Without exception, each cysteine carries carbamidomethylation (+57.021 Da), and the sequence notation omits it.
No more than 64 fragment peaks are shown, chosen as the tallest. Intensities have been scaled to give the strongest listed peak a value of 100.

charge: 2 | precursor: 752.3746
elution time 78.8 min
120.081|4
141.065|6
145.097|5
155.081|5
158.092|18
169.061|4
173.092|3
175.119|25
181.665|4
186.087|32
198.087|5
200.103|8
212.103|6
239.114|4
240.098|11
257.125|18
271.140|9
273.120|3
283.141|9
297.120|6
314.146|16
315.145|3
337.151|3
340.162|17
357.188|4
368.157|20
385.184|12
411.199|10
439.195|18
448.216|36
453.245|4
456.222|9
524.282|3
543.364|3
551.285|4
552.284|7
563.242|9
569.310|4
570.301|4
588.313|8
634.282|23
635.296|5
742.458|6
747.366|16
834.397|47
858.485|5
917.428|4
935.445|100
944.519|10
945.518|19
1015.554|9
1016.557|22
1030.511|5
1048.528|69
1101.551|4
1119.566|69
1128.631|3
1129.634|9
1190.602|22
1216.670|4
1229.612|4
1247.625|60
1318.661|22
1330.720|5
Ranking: {"NAAGAALTSLADSADR": 0.99}
Mods: none
Elemental formula: C60H102N20O25
Calculated monoisotopic mass: 1502.7325 Da
Mass error: +1.4 ppm
Explained intensity: 78%
Cleavages seen: 12 of 15
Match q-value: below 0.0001
Protein match: Transcriptional regulator Rv0485 (Rv0485, P9WKV1)
Location: 141-156
Precursor neutral mass: 1502.735 Da
Order taken from the database: N1-A2, S13-D15
Annotated peaks:
y9 935.445
y11 1119.566
y10 1048.528
y13 1247.625
y8 834.397
y4 448.216
b2 186.087
y1 175.119
y6 634.282
y12 1190.602
y14 1318.661
b5-NH3 368.157
b6-NH3 439.195
a2 158.092
b3 257.125
y7 747.366
b4 314.146
b5 385.184
b3-NH3 240.098
y5 563.242
b6 456.222
int(AAGA) 271.140
int(AAG) 200.103
b7-NH3 552.284
b4-NH3 297.120
y10-H2O 1030.511
b3-H2O 239.114
y11-H2O 1101.551
a5 357.188
y9-H2O 917.428
b2-NH3 169.061
b7 569.310
y13-H2O 1229.612
y2-NH3 273.120
Another precursor seems to contribute: TAGGSLASDAQLAALR [z=2] - b2 173.092, y5 543.364, y7 742.458, y9 944.519, y10 1015.554, y11 1128.631

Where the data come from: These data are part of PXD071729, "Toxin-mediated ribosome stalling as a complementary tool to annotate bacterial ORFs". The biological material was derived from Mycobacterium tuberculosis H37Rv. The sample was digested using trypsin. Spectra from Orbitrap Eclipse.